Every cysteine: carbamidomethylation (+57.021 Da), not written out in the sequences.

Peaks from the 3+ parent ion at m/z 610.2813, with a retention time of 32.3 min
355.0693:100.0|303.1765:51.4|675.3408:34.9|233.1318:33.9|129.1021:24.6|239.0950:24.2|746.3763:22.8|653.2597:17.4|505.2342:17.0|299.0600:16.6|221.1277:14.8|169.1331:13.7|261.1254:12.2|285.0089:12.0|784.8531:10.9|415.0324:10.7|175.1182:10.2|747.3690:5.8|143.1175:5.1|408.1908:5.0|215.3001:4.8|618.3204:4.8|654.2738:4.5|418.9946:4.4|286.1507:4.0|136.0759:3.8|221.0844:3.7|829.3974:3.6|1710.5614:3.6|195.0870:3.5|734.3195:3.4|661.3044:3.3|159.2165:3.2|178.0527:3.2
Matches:
* M(+15.99)LFDKNGNM(+15.99)AGISDQR 0.99
Formula: C74H121N23O27S2; Monoisotopic mass: 1827.8244 Da; Intensity explained: 42%; Neutral mass: 1827.822 Da
Ions assigned: 175.1182 y1, 303.1765 y2, 505.2342 y4, 618.3204 y5, 675.3408 y6, 746.3763 y7, 784.8531 y14^2, 261.1254 b2, 408.1908 b3, 286.1507 y2-NH3, 233.1318 a2

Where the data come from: The biological material was derived from Homo sapiens. Recorded for this sample: material: depleted plasma; time: baseline; treatment: none (pre-treatment); clinical group: axial spondyloarthritis, responder. Protease for the digest: trypsin. Analysis was carried out on Q Exactive HF.